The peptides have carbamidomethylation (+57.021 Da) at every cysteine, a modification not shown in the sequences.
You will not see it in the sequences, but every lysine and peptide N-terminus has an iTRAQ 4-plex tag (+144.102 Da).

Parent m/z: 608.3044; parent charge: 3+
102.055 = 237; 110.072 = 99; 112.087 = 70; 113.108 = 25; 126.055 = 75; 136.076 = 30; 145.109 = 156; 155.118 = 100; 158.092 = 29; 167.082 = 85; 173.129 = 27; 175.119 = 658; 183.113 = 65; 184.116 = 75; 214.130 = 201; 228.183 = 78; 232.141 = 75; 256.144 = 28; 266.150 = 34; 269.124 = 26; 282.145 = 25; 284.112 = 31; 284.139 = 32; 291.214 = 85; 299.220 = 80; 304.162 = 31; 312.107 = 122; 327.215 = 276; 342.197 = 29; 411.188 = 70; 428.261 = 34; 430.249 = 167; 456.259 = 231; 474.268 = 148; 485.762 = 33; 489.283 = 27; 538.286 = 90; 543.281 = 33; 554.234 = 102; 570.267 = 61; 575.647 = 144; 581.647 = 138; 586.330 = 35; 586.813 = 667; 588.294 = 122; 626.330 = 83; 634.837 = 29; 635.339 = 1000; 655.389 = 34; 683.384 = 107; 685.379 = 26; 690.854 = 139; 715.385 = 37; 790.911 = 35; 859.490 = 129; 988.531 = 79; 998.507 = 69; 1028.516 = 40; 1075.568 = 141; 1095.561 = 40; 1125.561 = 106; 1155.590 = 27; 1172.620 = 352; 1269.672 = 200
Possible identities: {"S(+79.97)LEPPSEKPWER": "high"}
Mods: phosphorylation on S1; Elemental formula: C73[13C]6H124N19[15N]2O26P; Theoretical neutral mass: 1821.8906 Da; Precursor error: +0.4 ppm; Share of listed intensity explained: 73%; Backbone bonds with an ion: 8 of 11; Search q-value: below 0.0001; Protein: Gem-associated protein 8 (Gemin8, Q8BHE1); Organism: Mus musculus; Residues whose order the peaks leave open: L2-E3, K8-W10
Peak labels:
m/z 102.055: imm(E)
m/z 112.087: imm(R-NH3)
m/z 145.109: whole tag
m/z 158.092: y1-NH3
m/z 175.119: y1
m/z 256.144: int. PW-CO
m/z 282.145: int. PPS
m/z 284.112: a1
m/z 284.139: int. PW
m/z 304.162: y2
m/z 312.107: b1
m/z 327.215: b2-H3PO4
m/z 411.188: int. EPPS
m/z 430.249: y5++
m/z 456.259: b3-H3PO4
m/z 485.762: y6-H2O++
m/z 489.283: int. SEK
m/z 538.286: y7++
m/z 554.234: b3
m/z 570.267: y4-NH3
m/z 575.647: precursor-H3PO4+++
m/z 586.330: int. PSEK
m/z 586.813: y8++
m/z 626.330: y9-H2O++
m/z 635.339: y9++
m/z 683.384: int. PPSEK
m/z 685.379: int. EKPW
m/z 690.854: y10-H2O++
m/z 859.490: y5
m/z 988.531: y6
m/z 1075.568: y7
m/z 1155.590: y8-NH3
m/z 1172.620: y8
m/z 1269.672: y9

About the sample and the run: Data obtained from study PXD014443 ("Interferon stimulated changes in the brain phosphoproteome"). The sample was sourced from Mus musculus. Conditions of this sample: material: primary astrocytes; extract: singly phosphorylated peptides; fraction: 2. Digestion protease: trypsin. Spectra from Q Exactive.